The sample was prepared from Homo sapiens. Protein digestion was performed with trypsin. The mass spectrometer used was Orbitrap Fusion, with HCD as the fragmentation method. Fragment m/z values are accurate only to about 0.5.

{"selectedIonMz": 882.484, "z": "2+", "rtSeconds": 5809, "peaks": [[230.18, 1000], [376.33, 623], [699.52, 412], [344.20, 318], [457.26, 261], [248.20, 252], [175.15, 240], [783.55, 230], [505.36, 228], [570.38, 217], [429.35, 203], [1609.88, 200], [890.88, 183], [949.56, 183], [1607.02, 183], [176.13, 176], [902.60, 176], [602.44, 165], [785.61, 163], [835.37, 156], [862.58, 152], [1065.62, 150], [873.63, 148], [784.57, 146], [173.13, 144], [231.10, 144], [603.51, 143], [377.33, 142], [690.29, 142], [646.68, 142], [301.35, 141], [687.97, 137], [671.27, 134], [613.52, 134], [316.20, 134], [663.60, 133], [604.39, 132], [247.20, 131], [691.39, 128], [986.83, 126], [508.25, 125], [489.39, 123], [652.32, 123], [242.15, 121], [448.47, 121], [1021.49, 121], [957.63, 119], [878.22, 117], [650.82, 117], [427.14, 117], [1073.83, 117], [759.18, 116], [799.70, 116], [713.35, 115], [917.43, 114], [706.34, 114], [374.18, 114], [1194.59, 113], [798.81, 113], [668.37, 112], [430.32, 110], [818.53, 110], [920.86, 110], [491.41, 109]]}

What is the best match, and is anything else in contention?
  (+229.16)-NLLEYSYFEK(+229.16) (0.99)

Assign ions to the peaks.
- 376.33: y1
- 699.52: b4
- 344.20: b1
- 457.26: b2
- 505.36: y2
- 570.38: b3
- 429.35: a2
- 949.56: b6
- 902.60: y5
- 862.58: b5
- 1065.62: y6
- 873.63: p-18^2
- 377.33: y1 13C
- 316.20: a1
- 652.32: y3
- 1194.59: y7